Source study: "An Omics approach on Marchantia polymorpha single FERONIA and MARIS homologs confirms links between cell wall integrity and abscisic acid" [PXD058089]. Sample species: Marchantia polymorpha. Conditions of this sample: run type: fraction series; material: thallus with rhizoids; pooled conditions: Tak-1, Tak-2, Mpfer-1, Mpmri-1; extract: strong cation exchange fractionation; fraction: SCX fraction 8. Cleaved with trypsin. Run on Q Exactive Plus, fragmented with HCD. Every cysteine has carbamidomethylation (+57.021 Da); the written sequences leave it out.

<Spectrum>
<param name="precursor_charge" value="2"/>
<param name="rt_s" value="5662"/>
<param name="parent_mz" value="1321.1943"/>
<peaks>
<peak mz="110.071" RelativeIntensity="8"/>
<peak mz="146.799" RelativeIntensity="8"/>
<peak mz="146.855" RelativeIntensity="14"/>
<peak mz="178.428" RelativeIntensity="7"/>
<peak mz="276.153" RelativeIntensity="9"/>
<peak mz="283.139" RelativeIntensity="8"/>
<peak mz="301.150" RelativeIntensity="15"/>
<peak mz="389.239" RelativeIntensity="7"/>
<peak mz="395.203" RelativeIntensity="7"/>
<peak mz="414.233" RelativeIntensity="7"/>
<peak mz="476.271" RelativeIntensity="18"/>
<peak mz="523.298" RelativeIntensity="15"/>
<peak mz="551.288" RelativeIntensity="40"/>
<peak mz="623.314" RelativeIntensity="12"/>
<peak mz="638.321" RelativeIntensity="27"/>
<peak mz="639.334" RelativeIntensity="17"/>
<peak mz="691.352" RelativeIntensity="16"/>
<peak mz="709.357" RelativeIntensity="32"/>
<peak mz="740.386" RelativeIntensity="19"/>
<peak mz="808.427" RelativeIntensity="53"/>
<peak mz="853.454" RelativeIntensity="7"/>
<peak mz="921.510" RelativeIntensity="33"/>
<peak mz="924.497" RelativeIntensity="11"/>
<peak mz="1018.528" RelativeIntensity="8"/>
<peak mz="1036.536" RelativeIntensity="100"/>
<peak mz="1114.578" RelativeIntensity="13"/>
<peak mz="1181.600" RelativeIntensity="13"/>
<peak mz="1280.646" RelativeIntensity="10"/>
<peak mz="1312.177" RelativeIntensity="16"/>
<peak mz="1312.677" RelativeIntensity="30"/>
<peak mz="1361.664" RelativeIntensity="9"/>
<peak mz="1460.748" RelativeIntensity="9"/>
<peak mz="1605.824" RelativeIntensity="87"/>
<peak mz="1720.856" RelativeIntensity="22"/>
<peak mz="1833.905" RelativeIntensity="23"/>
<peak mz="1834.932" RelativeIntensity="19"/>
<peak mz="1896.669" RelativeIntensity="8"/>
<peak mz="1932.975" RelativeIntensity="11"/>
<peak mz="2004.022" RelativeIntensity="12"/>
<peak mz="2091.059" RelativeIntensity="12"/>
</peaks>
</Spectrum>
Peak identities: 110.071: Imm-H, 276.153: y2, 283.139: b4-H2O, 301.150: b4, 389.239: y3, 395.203: int. HSAV, 414.233: b5, 476.271: y4, 523.298: a6, 551.288: b6, 638.321: b7, 639.334: y5, 691.352: b8-H2O, 709.357: b8, 740.386: y6, 808.427: b9, 853.454: y7, 921.510: b10, 924.497: y8, 1018.528: b11-H2O, 1036.536: b11, 1114.578: y20++, 1181.600: y10, 1280.646: y11, 1312.177: prec-H2O++, 1312.677: prec-NH3++, 1460.748: b15, 1605.824: y14, 1720.856: y15, 1833.905: y16, 1932.975: y17, 2004.022: y18, 2091.059: y19
Best candidate: GGSVIHSAVLDPEVVQEALTYSLEK, secure
Modifications: none | Calculated mass: 2640.3647 Da | Intensity explained: 90% | Bonds covered: 17 of 24 | Measured neutral mass: 2640.374 Da | Order taken from the database: G1-V4, P12-V14, Q16-E17, E24-K25